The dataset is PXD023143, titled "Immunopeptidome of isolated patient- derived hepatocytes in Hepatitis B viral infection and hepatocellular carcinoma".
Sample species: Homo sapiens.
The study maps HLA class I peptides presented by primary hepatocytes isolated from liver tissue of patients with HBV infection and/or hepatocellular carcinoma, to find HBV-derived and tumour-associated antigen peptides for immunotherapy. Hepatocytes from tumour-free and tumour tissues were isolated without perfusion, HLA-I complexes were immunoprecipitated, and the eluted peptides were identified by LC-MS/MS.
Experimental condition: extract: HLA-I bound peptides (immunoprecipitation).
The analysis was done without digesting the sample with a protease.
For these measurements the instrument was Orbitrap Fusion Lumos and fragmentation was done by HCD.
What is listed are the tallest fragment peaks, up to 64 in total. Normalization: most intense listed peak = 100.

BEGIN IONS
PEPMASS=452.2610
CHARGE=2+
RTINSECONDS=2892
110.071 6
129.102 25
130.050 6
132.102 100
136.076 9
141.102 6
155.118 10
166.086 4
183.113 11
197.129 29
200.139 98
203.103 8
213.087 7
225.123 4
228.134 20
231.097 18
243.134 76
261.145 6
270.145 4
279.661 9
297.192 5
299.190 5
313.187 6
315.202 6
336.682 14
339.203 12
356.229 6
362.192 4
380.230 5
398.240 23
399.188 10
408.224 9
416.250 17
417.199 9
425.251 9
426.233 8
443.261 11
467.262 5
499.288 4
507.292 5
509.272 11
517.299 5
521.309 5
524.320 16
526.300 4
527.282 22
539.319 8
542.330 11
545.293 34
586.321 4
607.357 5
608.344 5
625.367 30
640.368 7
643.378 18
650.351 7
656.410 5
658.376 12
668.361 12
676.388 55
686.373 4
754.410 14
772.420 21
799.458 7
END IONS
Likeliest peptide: NIKSVTEL
Est. probability: 99%
Formula: C39H70N10O14 | Theoretical neutral mass: 902.5073 Da | Precursor mass error: +0.2 ppm | Share of listed intensity explained: 64% | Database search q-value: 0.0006 | Species: Homo sapiens | Residues the ladder does not order: N1-I2
Annotation: 132.102: y1, 200.139: a2, 203.103: TE-CO internal, 213.087: TE-H2O internal, 228.134: b2, 231.097: TE internal, 243.134: y2-H2O, 261.145: y2, 297.192: KSV-H2O internal, 313.187: b6-H2O²⁺, 315.202: KSV internal, 339.203: b3-NH3, 356.229: b3, 362.192: y3, 416.250: KSVT internal, 417.199: SVTE internal, 425.251: b4-H2O, 426.233: b4-NH3, 443.261: b4, 524.320: b5-H2O, 542.330: b5, 625.367: b6-H2O, 643.378: b6, 658.376: y6-H2O, 676.388: y6, 754.410: b7-H2O, 772.420: b7